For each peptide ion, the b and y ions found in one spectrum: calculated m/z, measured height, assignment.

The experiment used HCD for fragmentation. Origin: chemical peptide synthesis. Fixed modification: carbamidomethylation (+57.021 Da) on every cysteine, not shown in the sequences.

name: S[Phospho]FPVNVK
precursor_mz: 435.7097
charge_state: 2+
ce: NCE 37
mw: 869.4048
mz_array: [147.113, 246.181, 278.676, 360.224, 459.293, 556.345, 703.414]
intensity_array: [34, 16, 77, 58, 48, 100, 3]
ion: ["y1", "y2", "y5²⁺", "y3", "y4", "y5", "y6"]

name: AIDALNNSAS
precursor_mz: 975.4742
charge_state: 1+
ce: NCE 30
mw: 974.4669
mz_array: [185.128, 300.155, 371.193, 484.277, 492.205, 598.320, 605.289, 799.394]
intensity_array: [12, 81, 100, 17, 4, 6, 5, 6]
ion: ["b2", "b3", "b4", "b5", "y5", "b6", "y6", "b8"]

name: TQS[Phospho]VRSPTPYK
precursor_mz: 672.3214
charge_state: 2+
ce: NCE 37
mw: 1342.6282
mz_array: [147.113, 230.114, 310.176, 407.229, 474.269, 508.277, 605.329, 652.281, 692.361, 848.462, 937.414, 947.531, 1197.530]
intensity_array: [57, 20, 40, 100, 8, 4, 8, 4, 7, 12, 10, 20, 2]
ion: ["y1", "b2", "y2", "y3", "y8²⁺", "y4", "y5", "b5", "y6", "y7", "b8", "y8", "b10"]

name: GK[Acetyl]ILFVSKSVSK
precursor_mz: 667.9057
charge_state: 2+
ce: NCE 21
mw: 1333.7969
mz_array: [147.113, 228.134, 234.145, 333.213, 341.218, 420.245, 454.302, 497.800, 548.340, 554.342, 601.371, 635.372, 700.439, 734.441, 881.509, 915.566, 994.593, 1101.667, 1107.677, 1188.699]
intensity_array: [12, 83, 26, 6, 82, 13, 25, 5, 6, 45, 21, 45, 20, 45, 73, 7, 100, 18, 46, 15]
ion: ["y1", "b2", "y2", "y3", "b3", "y4", "b4", "y9²⁺", "y5", "y10²⁺", "b5", "y6", "b6", "y7", "y8", "b8", "y9", "b10", "y10", "b11"]

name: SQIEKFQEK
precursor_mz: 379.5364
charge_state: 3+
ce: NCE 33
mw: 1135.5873
mz_array: [147.113, 216.098, 276.155, 329.182, 340.192, 404.214, 404.714, 461.256, 551.282, 679.377, 808.420]
intensity_array: [64, 54, 17, 3, 12, 26, 8, 13, 100, 65, 56]
ion: ["y1", "b2", "y2", "b3", "y5²⁺", "y3", "y6²⁺", "y7²⁺", "y4", "y5", "y6"]

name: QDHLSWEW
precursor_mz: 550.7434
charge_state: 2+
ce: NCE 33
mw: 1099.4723
mz_array: [205.097, 244.093, 334.140, 381.152, 384.177, 494.236, 581.268, 767.347, 896.390]
intensity_array: [100, 3, 2, 18, 3, 12, 15, 14, 14]
ion: ["y1", "b2", "y2", "b3", "b6²⁺", "b4", "b5", "b6", "b7"]

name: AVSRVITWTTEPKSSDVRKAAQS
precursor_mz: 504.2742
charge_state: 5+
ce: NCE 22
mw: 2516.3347
mz_array: [106.050, 171.113, 257.161, 313.703, 364.227, 380.227, 414.246, 425.233, 504.278, 513.314, 535.613, 597.639, 626.398, 631.322, 637.347, 727.446, 752.392, 802.916]
intensity_array: [2, 18, 2, 5, 5, 100, 2, 7, 80, 14, 20, 39, 9, 48, 9, 7, 5, 7]
ion: ["y1", "b2", "b5²⁺", "b6²⁺", "b7²⁺", "y7²⁺", "b4", "y12³⁺", "y5", "b5", "y15³⁺", "y16³⁺", "b6", "y17³⁺", "y12²⁺", "b7", "y14²⁺", "y15²⁺"]

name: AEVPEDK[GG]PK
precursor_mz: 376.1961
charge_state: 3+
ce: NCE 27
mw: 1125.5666
mz_array: [147.113, 201.087, 243.655, 244.166, 300.155, 397.208, 414.217, 463.751, 486.303, 601.330, 730.373, 827.426]
intensity_array: [3, 57, 1, 30, 8, 4, 100, 5, 10, 20, 23, 20]
ion: ["y1", "b2", "y3²⁺", "y2", "b3", "b4", "y6²⁺", "y7²⁺", "y3", "y4", "y5", "y6"]

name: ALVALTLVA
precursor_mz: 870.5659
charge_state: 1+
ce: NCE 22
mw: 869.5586
mz_array: [284.197, 355.234, 403.255, 468.318, 516.339, 569.366, 587.376, 682.450, 781.518]
intensity_array: [4, 13, 1, 27, 4, 54, 4, 91, 100]
ion: ["b3", "b4", "y4", "b5", "y5", "b6", "y6", "b7", "b8"]

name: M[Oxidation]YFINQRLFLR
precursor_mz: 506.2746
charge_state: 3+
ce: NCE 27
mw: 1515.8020
mz_array: [175.119, 311.106, 352.732, 416.761, 435.271, 458.174, 473.783, 530.325, 548.355, 603.859, 685.391]
intensity_array: [3, 8, 2, 3, 2, 6, 30, 46, 2, 100, 33]
ion: ["y1", "b2", "y5²⁺", "y6²⁺", "y3", "b3", "y7²⁺", "y8²⁺", "y4", "y9²⁺", "y10²⁺"]

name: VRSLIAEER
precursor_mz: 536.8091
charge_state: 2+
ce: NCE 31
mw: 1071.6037
mz_array: [175.119, 256.177, 304.162, 343.209, 433.204, 456.293, 487.275, 504.241, 569.377, 617.325, 640.414, 730.409, 769.457, 817.441, 898.499]
intensity_array: [49, 12, 100, 4, 3, 4, 5, 16, 16, 14, 19, 11, 84, 54, 29]
ion: ["y1", "b2", "y2", "b3", "y3", "b4", "y8²⁺", "y4", "b5", "y5", "b6", "y6", "b7", "y7", "b8"]

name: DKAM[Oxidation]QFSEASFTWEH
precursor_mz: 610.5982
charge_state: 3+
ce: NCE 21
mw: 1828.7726
mz_array: [156.077, 244.129, 285.119, 286.627, 360.161, 369.168, 403.677, 412.684, 439.196, 462.202, 471.199, 477.205, 503.717, 512.724, 547.233, 556.240, 572.246, 590.260, 620.767, 680.298, 719.315, 737.329, 806.347, 824.361, 877.384, 953.403, 1006.427, 1024.440, 1093.458, 1111.472]
intensity_array: [36, 6, 11, 8, 28, 15, 33, 28, 10, 7, 32, 42, 16, 43, 27, 29, 93, 24, 19, 16, 66, 26, 100, 12, 41, 38, 18, 24, 16, 10]
ion: ["y1", "b2", "y2", "y4²⁺", "y5²⁺", "b6²⁺", "y6²⁺", "b7²⁺", "y7²⁺", "b4", "y3", "b8²⁺", "y8²⁺", "b9²⁺", "y9²⁺", "b10²⁺", "y4", "b5", "y10²⁺", "b12²⁺", "y5", "b6", "y6", "b7", "y7", "b8", "y8", "b9", "y9", "b10"]